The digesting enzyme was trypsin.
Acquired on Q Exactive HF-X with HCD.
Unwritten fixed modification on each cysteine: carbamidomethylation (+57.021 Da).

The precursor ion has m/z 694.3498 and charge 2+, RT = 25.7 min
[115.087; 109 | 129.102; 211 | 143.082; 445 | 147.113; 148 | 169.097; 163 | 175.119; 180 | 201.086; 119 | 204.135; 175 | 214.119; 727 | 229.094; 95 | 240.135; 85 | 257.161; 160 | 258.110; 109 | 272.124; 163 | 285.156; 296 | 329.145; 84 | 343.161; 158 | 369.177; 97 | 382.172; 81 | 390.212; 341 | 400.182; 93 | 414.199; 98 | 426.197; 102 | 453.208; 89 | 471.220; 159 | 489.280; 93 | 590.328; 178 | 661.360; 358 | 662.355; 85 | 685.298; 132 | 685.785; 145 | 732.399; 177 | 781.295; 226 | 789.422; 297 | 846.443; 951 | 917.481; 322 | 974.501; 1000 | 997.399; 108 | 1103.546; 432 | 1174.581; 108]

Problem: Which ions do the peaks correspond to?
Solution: 175.119 y(1), 390.212 y(3), 489.280 y(4), 590.328 y(5), 661.360 y(6), 732.399 y(7), 789.422 y(8), 846.443 y(9), 917.481 y(10), 974.501 y(11), 1103.546 y(12), 1174.581 y(13), 143.082 b(2), 214.119 b(3), 285.156 b(4), 414.199 b(5), 471.220 b(6), 453.208 b(6)-H2O, 115.087 a(2), 257.161 a(4), 201.086 int. AE, 258.110 int. AEG, 272.124 int. AAE, 329.145 int. AAEG, 343.161 int. AAAE

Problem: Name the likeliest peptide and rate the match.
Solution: {"AAAAEGAGGAATVNTR": "high, 99%"}

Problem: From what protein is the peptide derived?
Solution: Uncharacterized protein (Esi_0005_0009, D8LNL5), residues 85 to 100.

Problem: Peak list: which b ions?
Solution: b2, b3, b4, b5 and b6.

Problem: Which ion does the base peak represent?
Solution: The peak at m/z 974.501 is y(11): the last 11 residues (GAGGAATVNTR), charge 1+.